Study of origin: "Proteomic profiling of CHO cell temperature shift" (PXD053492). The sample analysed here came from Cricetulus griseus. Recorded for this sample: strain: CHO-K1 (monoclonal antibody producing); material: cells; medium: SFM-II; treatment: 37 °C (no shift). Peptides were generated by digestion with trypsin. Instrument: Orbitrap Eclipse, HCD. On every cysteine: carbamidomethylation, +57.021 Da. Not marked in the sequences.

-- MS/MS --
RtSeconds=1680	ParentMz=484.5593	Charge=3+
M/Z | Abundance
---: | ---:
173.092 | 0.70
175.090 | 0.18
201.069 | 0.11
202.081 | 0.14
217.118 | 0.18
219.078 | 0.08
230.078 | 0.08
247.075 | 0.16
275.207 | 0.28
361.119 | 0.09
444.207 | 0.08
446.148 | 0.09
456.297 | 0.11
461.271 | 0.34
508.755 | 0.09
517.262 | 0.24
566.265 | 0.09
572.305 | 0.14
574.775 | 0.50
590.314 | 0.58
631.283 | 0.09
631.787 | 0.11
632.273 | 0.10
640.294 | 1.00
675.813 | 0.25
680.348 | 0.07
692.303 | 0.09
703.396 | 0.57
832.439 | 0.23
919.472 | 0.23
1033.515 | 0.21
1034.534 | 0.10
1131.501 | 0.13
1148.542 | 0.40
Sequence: TAMDNSEIEGEKK
Probability correct: 99%
Competing matches: none found
PTMs: none
Calculated mass: 1450.6610 Da
Cleavages seen: 10 of 12
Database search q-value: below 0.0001
Residues the ladder does not order: G10-E11
Identified fragments: 173.092 = b2, 202.081 = int. NS, 219.078 = int. MD-CO, 230.078 = int. DN, 247.075 = int. MD, 275.207 = y2, 361.119 = int. MDN, 444.207 = int. NSEI, 446.148 = int. DNSE, 461.271 = y4, 517.262 = y9^2, 566.265 = y10-NH3^2, 572.305 = y5-H2O, 574.775 = y10^2, 590.314 = y5, 631.283 = y11-H2O^2, 631.787 = y11-NH3^2, 640.294 = y11^2, 675.813 = y12^2, 703.396 = y6, 832.439 = y7, 919.472 = y8, 1033.515 = y9, 1148.542 = y10